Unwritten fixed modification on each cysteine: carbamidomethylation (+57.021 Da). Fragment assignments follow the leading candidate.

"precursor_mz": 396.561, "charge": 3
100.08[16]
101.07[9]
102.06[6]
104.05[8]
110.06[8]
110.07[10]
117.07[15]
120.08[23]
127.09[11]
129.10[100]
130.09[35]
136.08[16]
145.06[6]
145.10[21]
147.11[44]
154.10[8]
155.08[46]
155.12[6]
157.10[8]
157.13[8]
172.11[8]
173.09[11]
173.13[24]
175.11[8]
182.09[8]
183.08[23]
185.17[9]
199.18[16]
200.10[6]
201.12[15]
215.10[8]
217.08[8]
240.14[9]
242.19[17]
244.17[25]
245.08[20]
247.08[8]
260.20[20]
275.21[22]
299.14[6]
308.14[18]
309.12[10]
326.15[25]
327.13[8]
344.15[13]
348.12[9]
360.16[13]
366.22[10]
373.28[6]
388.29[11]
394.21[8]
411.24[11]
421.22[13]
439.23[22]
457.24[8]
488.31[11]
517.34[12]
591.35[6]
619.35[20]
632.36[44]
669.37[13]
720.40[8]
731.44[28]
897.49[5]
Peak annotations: 147.11 y1, 260.20 y2, 373.28 y3, 731.44 y6, 366.22 y6++, 215.10 b2, 344.15 b3, 129.10 y1-H2O, 130.09 y1-NH3, 242.19 y2-H2O, 102.06 imm(E)
Rank 1: VDELDDKLLK, probability 50%; TDVGAENKLLK, probability 40%
The evidence is split between these peptides.
Measured neutral mass: 1186.661 Da

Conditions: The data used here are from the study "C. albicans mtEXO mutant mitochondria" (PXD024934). The sample material stems from Candida albicans. Sample conditions: material: isolated mitochondria; extract: FASP trypsin digest. Enzyme: trypsin. MS2 spectra: HCD, acquired on LTQ Orbitrap Elite.